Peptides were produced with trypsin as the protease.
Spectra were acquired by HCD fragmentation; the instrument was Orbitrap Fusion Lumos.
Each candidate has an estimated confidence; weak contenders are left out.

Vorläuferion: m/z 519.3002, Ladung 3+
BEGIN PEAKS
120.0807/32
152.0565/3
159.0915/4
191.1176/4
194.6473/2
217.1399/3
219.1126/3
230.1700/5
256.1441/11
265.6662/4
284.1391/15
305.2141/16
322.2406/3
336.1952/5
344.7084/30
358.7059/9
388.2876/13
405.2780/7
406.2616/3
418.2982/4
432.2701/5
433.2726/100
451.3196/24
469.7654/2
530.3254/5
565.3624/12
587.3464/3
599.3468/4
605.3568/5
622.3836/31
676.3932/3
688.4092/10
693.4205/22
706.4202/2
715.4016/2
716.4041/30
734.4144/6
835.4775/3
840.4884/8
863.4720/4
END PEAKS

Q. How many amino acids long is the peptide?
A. Residues: 8.

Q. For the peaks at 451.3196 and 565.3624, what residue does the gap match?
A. A residue mass of 114.0429, that of asparagine (N), matches the observed gap of 114.0428.

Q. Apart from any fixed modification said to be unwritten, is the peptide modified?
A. Yes, namely a TMTpro tag on the N-terminus and a TMTpro tag on K8.

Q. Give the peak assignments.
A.
- 433.2726: b1
- 120.0807: immonium F
- 622.3836: y3
- 716.4041: b3
- 451.3196: y1
- 693.4205: y4
- 305.2141: cleaved tag
- 284.1391: int. PW
- 565.3624: y2
- 256.1441: int. PW-CO
- 688.4092: a3
- 840.4884: y5
- 405.2780: a1
- 530.3254: b2
- 605.3568: y3-NH3
- 159.0915: immonium W
- 191.1176: int. FA-CO
- 863.4720: b4
- 676.3932: y4-NH3
- 219.1126: int. FA
- 835.4775: a4

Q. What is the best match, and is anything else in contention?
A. {"(tmtpro)-QPWFAGNK(tmtpro)": "99%"}

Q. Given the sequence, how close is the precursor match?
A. Computed m/z 519.3007, giving -1.0 ppm error.